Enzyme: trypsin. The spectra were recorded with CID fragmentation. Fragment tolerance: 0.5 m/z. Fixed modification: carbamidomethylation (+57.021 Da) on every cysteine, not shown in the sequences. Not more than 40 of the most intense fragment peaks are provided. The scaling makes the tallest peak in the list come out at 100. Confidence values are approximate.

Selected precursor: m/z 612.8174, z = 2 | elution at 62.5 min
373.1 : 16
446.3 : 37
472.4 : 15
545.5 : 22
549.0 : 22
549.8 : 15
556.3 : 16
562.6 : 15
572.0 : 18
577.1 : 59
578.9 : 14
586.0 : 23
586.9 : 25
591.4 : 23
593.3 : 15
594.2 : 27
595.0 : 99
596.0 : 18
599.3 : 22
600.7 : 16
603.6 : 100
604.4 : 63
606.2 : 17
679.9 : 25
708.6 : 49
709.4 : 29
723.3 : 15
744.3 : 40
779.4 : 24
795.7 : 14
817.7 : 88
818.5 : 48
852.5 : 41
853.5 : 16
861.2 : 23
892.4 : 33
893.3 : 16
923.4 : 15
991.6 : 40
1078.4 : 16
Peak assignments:
m/z 446.3: y4
m/z 545.5: y5
m/z 852.5: y7
m/z 923.4: y8
m/z 556.3: y10++
m/z 373.1: b4
m/z 779.4: b7
m/z 892.4: b8
m/z 991.6: b9
m/z 1078.4: b10
m/z 603.6: precursor-H2O++
m/z 853.5: y7 13C
m/z 893.3: b8 13C
Leading candidate: (ac)-ASTACFVIVSK (very high)
Modifications: acetylation on the N-terminus; Monoisotopic mass: 1223.6220 Da; Mass error: -1.4 ppm; Backbone bonds with an ion: 8 of 10; Precursor neutral mass: 1223.620 Da; Order not fixed by the main ion series: S2-T3, C5-F6